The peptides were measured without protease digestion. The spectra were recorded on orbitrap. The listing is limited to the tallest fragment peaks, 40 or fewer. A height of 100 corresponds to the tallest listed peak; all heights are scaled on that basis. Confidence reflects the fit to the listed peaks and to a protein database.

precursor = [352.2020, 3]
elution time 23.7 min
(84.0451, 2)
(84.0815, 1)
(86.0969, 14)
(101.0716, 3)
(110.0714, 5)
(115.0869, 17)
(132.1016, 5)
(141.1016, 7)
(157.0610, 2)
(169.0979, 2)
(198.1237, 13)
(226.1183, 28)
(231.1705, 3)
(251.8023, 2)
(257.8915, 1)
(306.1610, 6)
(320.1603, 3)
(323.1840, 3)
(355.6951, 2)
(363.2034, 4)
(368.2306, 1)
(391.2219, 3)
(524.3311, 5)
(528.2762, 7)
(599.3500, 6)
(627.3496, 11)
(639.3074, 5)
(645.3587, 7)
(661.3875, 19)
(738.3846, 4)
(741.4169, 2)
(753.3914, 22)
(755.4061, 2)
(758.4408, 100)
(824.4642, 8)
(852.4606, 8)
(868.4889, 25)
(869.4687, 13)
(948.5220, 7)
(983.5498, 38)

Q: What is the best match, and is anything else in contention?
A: APQPHRHVL
Conf.: near certain
Next best: none close

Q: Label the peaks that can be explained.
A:
758.4408: y6
983.5498: y8
226.1183: PQ internal
753.3914: PQPHRH internal
661.3875: y5
86.0969: L/I immonium
869.4687: y7-NH3
198.1237: PQ-CO internal
627.3496: PHRHV internal
528.2762: PHRH internal
141.1016: a2
132.1016: y1
524.3311: y4
110.0714: H immonium
391.2219: PHR internal
101.0716: Q immonium
231.1705: y2
169.0979: b2
84.0451: Q-NH3 immonium
741.4169: y6-NH3
368.2306: y3

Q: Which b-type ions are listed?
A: b2.

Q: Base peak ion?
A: m/z 758.4408 is labelled y6, which refers to the last 6 residues (PHRHVL), charge 1+.